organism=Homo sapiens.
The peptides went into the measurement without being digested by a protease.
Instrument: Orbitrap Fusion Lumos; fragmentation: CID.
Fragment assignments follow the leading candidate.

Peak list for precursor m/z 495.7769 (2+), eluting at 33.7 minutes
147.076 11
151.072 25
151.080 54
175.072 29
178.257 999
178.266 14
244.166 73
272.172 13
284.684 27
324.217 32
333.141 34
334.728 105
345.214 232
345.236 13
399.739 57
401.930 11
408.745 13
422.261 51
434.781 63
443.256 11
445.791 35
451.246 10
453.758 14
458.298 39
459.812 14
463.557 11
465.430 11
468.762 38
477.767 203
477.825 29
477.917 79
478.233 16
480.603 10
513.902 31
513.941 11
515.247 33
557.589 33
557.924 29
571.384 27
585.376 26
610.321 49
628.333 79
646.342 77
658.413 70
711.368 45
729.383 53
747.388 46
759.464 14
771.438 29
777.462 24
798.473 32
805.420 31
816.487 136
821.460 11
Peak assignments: 244.166 -> y2+; 345.214 -> y3+; 458.298 -> y4+; 571.384 -> y5+; 658.413 -> y6+; 759.464 -> y7+; 816.487 -> y8+; 408.745 -> y8++; 175.072 -> b2+; 333.141 -> b4+; 646.342 -> b7+; 747.388 -> b8+; 798.473 -> y8-H2O+; 399.739 -> y8-H2O++; 443.256 -> y9-H2O++; 515.247 -> b6-H2O+; 628.333 -> b7-H2O+; 729.383 -> b8-H2O+; 147.076 -> a2+
Possible sequences:
1) SSGTSLLTPK - 0.99
Mods: none
Monoisotopic mass: 989.5393 Da
Explained intensity: 33%
Bonds covered: 7 of 9
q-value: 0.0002
Residues the ladder does not order: P9-K10